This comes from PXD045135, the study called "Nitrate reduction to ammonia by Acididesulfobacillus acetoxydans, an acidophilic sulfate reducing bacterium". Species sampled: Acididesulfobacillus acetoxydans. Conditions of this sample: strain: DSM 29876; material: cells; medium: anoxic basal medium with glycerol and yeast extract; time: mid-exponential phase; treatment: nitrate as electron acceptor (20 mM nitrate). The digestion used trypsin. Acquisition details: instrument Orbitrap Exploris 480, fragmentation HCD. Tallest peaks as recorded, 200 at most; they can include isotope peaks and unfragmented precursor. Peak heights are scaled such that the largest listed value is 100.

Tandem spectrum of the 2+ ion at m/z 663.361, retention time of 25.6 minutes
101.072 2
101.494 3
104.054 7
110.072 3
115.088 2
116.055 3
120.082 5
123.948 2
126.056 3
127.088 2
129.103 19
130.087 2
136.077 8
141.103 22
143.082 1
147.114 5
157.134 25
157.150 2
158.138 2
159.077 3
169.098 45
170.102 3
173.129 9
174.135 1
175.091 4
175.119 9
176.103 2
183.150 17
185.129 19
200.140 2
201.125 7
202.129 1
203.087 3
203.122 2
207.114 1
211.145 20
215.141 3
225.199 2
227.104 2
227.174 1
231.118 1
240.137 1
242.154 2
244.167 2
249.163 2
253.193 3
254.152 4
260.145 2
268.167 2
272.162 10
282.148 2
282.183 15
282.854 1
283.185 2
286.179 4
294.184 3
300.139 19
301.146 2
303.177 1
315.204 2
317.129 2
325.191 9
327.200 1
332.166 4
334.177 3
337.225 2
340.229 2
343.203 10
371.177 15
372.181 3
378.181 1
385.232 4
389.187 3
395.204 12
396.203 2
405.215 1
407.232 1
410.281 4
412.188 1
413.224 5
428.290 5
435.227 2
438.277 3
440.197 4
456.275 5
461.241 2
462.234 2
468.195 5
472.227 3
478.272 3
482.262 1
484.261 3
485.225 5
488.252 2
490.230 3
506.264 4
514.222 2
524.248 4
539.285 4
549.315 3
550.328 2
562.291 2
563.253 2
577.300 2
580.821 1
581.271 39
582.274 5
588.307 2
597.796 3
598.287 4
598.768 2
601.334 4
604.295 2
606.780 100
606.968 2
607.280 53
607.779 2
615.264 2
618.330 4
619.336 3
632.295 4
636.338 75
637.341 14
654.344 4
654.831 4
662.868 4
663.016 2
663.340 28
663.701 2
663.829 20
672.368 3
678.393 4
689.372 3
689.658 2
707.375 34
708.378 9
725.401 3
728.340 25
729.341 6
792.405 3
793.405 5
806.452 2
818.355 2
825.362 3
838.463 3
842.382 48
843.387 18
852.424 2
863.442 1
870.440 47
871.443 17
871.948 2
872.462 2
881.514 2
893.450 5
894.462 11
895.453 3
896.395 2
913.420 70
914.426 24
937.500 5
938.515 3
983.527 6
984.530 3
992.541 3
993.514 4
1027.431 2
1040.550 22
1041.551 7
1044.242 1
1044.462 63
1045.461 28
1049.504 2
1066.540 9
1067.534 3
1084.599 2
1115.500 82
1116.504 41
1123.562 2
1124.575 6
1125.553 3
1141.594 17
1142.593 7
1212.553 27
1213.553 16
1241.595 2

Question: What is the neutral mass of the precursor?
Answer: Using (m/z − 1.00728) × 2, the mass is 1324.707 Da.

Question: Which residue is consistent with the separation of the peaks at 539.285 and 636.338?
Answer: The gap amounts to 97.053; the matching residue is proline (P) at residue mass 97.053.

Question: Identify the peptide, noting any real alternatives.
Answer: ALTGLYAPGSTFK (confidence 99%)

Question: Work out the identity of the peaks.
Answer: 147.11 y1 | 294.18 y2 | 482.26 y4 | 539.29 y5 | 636.34 y6 | 707.38 y7 | 870.44 y8 | 983.53 y9 | 1040.55 y10 | 1141.59 y11 | 185.13 b2 | 286.18 b3 | 343.20 b4 | 129.10 y1-18 | 130.09 y1-17 | 618.33 y6-18 | 689.37 y7-18 | 852.42 y8-18 | 1124.58 y11-17 | 562.29 y11-18^2+ | 268.17 b3-18 | 325.19 b4-18 | 438.28 b5-18 | 601.33 b6-18 | 672.37 b7-18 | 157.13 a2 | 315.20 a4 | 254.15 LTG-18 internal | 272.16 LTG internal | 334.18 GLY internal | 389.19 YAPG internal | 405.22 GLYA internal | 435.23 TGLY internal | 490.23 PGSTF internal | 120.08 immonium F | 136.08 immonium Y | 158.14 a2 M+1 | 619.34 y6-18 M+1 | 637.34 y6 M+1 | 708.38 y7 M+1 | 871.44 y8 M+1 | 984.53 y9 M+1 | 1041.55 y10 M+1 | 1142.59 y11 M+1
Another precursor seems to contribute: IPAMANFGEGYR, 2+, precursor 663.32. Ions: 175.12 y1 | 211.15 b2 | 282.18 b3 | 395.20 y3 | 413.22 b4 | 484.26 b5 | 524.25 y4 | 581.27 y5 | 728.34 y6 | 842.38 y7 | 913.42 y8 | 1044.46 y9 | 1115.50 y10 | 1212.55 y11